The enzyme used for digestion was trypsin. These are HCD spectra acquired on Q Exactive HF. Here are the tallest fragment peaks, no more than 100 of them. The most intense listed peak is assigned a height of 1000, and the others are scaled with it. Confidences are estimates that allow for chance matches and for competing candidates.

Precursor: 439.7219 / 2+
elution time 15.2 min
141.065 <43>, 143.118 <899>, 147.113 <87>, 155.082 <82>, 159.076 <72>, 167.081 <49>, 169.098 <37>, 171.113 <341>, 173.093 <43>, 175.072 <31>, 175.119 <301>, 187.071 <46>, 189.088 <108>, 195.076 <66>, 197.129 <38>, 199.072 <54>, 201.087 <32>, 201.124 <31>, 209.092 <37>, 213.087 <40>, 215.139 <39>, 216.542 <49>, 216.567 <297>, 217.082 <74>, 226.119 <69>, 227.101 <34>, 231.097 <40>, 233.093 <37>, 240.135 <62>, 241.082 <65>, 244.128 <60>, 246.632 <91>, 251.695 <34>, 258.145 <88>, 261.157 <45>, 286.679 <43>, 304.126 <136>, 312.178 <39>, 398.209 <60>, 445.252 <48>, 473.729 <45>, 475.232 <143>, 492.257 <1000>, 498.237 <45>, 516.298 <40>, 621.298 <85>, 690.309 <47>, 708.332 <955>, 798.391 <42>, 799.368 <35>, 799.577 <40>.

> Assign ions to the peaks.
a2: 143.12
int PG: 155.08
b2: 171.11
y1: 175.12
int SE-CO: 189.09
int SE-H2O: 199.07
int EP-H2O: 209.09
int SE: 217.08
int EP: 227.10
b3-H2O: 240.14
y4++: 246.63
b3: 258.15
y4-NH3: 475.23
y4: 492.26
y5: 621.30
y6: 708.33

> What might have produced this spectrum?
AVSEPGYR
Certainty: probable